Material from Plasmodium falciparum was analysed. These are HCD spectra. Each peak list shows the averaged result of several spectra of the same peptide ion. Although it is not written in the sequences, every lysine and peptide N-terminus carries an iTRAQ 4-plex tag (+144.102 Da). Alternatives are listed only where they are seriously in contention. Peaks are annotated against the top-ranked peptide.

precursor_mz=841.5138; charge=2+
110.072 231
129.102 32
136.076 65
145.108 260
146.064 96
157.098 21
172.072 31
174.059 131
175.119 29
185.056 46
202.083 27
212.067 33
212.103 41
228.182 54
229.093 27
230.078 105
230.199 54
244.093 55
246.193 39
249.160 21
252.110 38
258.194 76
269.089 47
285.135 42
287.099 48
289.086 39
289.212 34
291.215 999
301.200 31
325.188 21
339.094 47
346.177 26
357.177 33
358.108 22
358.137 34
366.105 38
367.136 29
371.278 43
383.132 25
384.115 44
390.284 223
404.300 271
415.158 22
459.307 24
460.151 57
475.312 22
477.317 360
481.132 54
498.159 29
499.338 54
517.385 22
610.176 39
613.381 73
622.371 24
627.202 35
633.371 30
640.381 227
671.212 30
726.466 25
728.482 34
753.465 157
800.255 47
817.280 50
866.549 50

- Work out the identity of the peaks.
  291.215 -> y(1), 404.300 -> y(2), 517.385 -> y(3), 728.482 -> y(5), 258.194 -> b(1), 371.278 -> b(2), 499.338 -> b(3), 613.381 -> b(4), 726.466 -> b(5), 230.199 -> a(1), 212.103 -> int. GGP, 229.093 -> int. NGG, 325.188 -> int. PNI, 145.108 -> whole tag

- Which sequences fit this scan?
  ILQNLNGGPNIIK [99%]

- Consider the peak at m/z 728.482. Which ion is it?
  At m/z 728.482 the ion is y(5), which denotes the last 5 residues (PNIIK), charge 1+.